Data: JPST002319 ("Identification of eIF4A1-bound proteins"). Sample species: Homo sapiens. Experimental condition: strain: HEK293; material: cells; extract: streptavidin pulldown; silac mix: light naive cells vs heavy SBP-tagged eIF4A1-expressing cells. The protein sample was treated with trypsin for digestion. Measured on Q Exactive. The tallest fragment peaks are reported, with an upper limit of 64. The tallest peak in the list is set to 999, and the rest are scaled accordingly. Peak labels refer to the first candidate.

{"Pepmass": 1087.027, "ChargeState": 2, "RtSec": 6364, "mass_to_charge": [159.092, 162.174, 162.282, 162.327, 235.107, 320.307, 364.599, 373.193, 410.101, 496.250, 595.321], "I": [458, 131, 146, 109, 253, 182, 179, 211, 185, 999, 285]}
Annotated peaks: y4 = 496.250, y5 +V = 595.321, a2 = 235.107, immonium W = 159.092
Likeliest peptide: DFSWSPGGNIIAFWVPEDK(+8) [60%]